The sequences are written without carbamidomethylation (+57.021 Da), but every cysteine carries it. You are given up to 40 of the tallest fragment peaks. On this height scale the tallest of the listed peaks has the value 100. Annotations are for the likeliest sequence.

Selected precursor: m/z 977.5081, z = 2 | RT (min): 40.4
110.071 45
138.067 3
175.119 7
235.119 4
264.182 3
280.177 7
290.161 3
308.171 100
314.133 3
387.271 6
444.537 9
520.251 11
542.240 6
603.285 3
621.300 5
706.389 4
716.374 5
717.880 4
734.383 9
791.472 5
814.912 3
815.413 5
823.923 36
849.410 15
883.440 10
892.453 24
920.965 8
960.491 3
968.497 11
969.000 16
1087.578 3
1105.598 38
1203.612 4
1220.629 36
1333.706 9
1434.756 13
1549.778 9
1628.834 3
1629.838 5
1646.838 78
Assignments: y1 +R 175.12 | y3 +LV 387.27 | y6 +FKE 791.47 | y9 +QGE 1105.60 | y10 +N(+0.98) 1220.63 | y11 +L 1333.71 | y12 +T 1434.76 | y12^2 717.88 | y13 +D 1549.78 | y14 +P 1646.84 | y14^2 823.92 | y15^2 +H 892.45 | y16^2 +G 920.97 | b3 +LGH 308.17 | b5 +PD 520.25 | b6 +T 621.30 | b7 +L 734.38 | b8 +N(+0.98) 849.41 | y9-H2O 1087.58 | y14-H2O 1628.83 | y14-H2O^2 814.91 | y14-NH3^2 815.41 | y15-H2O^2 883.44 | b3-H2O 290.16 | b6-H2O 603.29 | b7-H2O 716.37 | a3 280.18 | a7 706.39 | parent-H2O^2 968.50 | int(HP) 235.12 | int(PDT) 314.13 | imm H 110.07 | parent-H2O^2 13C 969.00 | y14-H2O 13C 1629.84
Best hit: LGHPDTLN(+0.98)QGEFKELVR, 99%
PTMs: deamidation on N8; Order not shown by the fragments: Q9-E11, F12-E14, L15-V16

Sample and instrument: This one is from Homo sapiens. Enzyme: trypsin. Fragmented by HCD.